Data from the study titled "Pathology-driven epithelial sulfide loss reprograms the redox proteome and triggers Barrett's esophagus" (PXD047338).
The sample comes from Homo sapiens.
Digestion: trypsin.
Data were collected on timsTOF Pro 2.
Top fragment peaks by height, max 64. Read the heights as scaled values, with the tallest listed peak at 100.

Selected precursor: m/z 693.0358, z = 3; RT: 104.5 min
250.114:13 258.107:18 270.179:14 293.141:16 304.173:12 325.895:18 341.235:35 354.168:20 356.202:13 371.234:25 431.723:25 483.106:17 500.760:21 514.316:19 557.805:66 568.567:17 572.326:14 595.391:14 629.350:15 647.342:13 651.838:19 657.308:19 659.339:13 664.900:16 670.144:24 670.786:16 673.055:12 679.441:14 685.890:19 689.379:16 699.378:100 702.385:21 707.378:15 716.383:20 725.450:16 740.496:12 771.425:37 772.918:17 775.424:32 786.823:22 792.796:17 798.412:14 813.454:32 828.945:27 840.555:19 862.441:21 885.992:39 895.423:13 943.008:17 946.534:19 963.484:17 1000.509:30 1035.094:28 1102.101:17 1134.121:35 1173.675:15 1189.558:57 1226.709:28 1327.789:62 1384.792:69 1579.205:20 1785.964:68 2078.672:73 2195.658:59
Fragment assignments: [(699.378, "y6+"), (862.441, "y7+ +Y"), (431.723, "y7++"), (963.484, "y8+ +T"), (651.838, "y11++ +IPE"), (1785.964, "y15+"), (647.342, "b5+"), (775.424, "b6+ +K"), (557.805, "b9++ +IPE"), (707.378, "y12-NH3++")]
Potential peptides:
1. YQLEIKIPETYPFNPPK | 90%
Mods: none | Precursor mass error: -3.7 ppm | Matched intensity: 23% | From protein: Ubiquitin-conjugating enzyme E2 K (UBE2K, P61086) | Residues: 56-72 | Measured neutral mass: 2076.086 Da | Order not shown by the fragments: Y1-Q2, L3-I5, I7-E9, P12-K17